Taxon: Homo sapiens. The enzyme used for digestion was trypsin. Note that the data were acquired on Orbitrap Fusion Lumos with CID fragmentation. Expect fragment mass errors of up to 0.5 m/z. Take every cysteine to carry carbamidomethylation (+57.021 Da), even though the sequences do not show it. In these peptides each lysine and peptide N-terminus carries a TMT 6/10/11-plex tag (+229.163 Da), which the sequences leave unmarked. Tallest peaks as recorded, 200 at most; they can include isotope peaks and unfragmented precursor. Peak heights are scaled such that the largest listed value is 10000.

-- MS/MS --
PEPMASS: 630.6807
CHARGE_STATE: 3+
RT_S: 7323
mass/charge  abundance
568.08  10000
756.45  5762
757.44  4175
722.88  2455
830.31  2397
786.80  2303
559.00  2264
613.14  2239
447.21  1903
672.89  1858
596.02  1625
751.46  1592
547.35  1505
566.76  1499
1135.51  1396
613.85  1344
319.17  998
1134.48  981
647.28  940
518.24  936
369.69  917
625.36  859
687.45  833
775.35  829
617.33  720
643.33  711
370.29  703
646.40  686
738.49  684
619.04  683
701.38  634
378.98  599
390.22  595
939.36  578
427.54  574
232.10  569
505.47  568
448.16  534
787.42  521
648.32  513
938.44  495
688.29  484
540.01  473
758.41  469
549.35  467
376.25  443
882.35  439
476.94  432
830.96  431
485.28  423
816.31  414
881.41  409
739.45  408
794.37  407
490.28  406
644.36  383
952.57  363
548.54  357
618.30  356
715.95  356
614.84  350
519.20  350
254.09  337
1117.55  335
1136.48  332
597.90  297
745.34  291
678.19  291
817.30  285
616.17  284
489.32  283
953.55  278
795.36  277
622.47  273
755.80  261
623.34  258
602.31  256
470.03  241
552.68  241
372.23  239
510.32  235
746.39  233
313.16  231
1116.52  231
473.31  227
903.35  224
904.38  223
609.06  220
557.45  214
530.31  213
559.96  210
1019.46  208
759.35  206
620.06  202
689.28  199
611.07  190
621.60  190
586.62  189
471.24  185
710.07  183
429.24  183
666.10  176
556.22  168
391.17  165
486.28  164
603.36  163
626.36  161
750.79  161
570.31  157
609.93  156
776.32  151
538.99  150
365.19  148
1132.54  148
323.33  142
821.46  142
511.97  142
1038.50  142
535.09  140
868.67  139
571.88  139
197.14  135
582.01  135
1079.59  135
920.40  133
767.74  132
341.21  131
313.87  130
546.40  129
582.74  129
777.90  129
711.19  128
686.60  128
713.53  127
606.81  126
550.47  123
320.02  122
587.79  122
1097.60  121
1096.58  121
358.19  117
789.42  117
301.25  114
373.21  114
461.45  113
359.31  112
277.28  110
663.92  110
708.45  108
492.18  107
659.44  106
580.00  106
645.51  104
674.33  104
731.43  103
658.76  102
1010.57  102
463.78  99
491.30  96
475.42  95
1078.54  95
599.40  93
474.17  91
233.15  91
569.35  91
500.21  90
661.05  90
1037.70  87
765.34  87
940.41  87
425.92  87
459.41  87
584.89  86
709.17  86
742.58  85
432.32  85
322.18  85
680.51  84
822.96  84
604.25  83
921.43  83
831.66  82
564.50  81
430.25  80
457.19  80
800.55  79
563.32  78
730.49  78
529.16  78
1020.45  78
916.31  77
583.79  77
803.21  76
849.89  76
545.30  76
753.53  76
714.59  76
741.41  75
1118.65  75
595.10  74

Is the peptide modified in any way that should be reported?
None.

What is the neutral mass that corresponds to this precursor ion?
The m/z less the proton mass (1.00728), all multiplied by 3, is 1889.020 Da.

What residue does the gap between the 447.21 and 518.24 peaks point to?
They sit 71.03 apart, and that matches alanine (A) (residue mass 71.04).

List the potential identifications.
AAIASIPVGSFEAGASGR
Conf.: 0.99

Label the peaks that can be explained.
568.08	y12++
756.45	b6+
722.88	b13++
830.31	b16++
559.00	y12-H2O++
447.21	y5+
613.85	b11-H2O++ or b11-NH3++
319.17	y3+
1134.48	y12+
647.28	y7+
518.24	y6+
625.36	b5-H2O+
643.33	b5+
738.49	b6-H2O+
390.22	y4+
232.10	y2+
448.16	y5+ isotope
648.32	y7+ isotope
938.44	y10+
485.28	b3+
881.41	y9+
739.45	b6-H2O+ isotope
794.37	y8+
644.36	b5+ isotope
952.57	b8+
953.55	b8+ isotope
372.23	b2+
391.17	y4+ isotope
486.28	b3+ isotope
626.36	b5-H2O+ isotope